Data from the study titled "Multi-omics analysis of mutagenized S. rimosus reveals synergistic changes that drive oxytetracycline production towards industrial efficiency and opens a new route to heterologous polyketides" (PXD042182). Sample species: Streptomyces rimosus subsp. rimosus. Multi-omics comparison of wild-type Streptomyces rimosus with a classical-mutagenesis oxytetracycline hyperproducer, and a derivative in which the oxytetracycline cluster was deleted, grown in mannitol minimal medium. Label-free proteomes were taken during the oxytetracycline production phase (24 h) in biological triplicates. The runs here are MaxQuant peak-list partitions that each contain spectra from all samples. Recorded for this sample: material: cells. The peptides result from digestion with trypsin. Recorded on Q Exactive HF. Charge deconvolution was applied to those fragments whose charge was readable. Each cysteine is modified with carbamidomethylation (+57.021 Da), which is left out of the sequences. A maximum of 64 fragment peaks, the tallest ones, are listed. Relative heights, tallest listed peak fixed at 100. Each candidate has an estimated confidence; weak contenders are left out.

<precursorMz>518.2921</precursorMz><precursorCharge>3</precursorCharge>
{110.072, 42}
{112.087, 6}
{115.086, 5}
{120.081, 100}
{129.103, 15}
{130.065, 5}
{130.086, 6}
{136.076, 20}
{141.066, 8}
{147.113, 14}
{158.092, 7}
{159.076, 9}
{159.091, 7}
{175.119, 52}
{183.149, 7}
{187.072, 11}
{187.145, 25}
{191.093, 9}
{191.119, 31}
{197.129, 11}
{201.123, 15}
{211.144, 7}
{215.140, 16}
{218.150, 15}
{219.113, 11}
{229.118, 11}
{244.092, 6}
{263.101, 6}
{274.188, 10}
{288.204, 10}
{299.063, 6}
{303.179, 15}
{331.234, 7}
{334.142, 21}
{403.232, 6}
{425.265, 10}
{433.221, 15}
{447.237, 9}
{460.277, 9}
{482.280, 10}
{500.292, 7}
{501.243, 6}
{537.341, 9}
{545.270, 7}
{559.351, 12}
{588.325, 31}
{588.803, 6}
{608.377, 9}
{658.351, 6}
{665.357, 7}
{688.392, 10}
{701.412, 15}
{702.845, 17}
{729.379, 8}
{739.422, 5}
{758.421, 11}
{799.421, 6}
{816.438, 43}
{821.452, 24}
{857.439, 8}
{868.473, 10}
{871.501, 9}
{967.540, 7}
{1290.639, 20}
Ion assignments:
y1 +K 147.11
y2 +A 218.15
y3 +L 331.23
y4 +E 460.28
y5 +V 559.35
y6 +E 688.39
b2 +VP 197.13
b5 +LLN 537.34
b6 +A 608.38
y1-H2O 129.10
y1-NH3 130.09
y2-NH3 201.12
y7-NH3 799.42
Candidate: VPLLNAEQEVELAK (prob. 99%)
Modifications: none
Precursor mass error: +2.3 ppm
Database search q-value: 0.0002
Residues whose order the peaks leave open: V1-P2, L3-N5, E7-Q8